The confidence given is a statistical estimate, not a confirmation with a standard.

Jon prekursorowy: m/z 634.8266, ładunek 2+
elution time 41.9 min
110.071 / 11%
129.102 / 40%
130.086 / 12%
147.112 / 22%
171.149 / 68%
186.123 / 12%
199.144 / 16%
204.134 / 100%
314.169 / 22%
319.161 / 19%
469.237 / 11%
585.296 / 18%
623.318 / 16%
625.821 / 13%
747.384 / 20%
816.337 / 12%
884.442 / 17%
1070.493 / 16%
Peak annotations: {"110.07": "immonium H", "129.10": "y1-H2O", "130.09": "y1-NH3", "147.11": "y1", "171.15": "a2", "186.12": "y2-H2O", "199.14": "b2", "204.13": "y2", "314.17": "b3", "319.16": "y3", "469.24": "y9-H2O++", "585.30": "y11++", "623.32": "b6", "625.82": "precursor-H2O++", "747.38": "y7", "884.44": "y8", "1070.49": "y10"}
Top candidate: VVDAHTVEVDGK (0.99)
Calculated monoisotopic mass: 1267.6408 Da
Share of listed intensity explained: 97%
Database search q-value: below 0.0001
Organism: Chlamydomonas reinhardtii
Precursor neutral mass: 1267.639 Da

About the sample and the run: Organism of origin: Chlamydomonas reinhardtii. The sample: material: soluble secretome of mating gametes; extract: SDS-PAGE gel slice, tryptic digest. Proteins were digested with trypsin. For these measurements the instrument was Orbitrap Fusion.